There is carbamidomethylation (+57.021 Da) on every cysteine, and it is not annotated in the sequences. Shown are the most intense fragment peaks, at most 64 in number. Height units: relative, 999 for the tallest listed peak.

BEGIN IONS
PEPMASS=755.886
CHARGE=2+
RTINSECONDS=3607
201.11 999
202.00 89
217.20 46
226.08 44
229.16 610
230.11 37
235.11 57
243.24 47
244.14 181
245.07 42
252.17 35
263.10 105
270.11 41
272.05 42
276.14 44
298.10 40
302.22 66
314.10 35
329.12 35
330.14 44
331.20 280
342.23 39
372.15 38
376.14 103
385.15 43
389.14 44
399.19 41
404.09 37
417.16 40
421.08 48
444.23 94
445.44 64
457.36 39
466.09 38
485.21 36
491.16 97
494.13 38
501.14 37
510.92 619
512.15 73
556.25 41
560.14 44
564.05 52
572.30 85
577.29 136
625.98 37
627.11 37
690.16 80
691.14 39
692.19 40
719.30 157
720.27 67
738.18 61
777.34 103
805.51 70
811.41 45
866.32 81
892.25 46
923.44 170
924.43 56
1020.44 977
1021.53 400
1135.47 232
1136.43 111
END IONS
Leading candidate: DLFDPGFFQISPK
P(correct): 0.99
Formula: C73H103N15O20 | Monoisotopic mass: 1509.7504 Da | Bond coverage: 10 of 12 | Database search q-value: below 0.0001 | From protein: Polyketide synthase PksN (pksN, O31782) | Location: 1155-1167 | Stretches of unproven order: D1-L2, P12-K13
Fragment ions:
201.11,a2
226.08,y2-H2O
229.16,b2
244.14,y2
314.10,y3-NH3
331.20,y3
376.14,b3
444.23,y4
491.16,b4
510.92,y9 2+
560.14,a5
572.30,y5
719.30,y6
720.27,y6 isotope
866.32,y7
923.44,y8
924.43,y8 isotope
1020.44,y9
1021.53,y9 isotope
1135.47,y10
1136.43,y10 isotope

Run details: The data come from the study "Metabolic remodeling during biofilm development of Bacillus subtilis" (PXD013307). organism=Bacillus subtilis subsp. subtilis NCIB 3610 = ATCC 6051 = DSM 10. Experimental condition: strain: NCIB 3610; material: pellicle biofilm cells; time: 28 h. Proteins were proteolysed with trypsin. Ions fragmented via HCD. Fragments were measured at unit resolution, so match them within 0.5 m/z.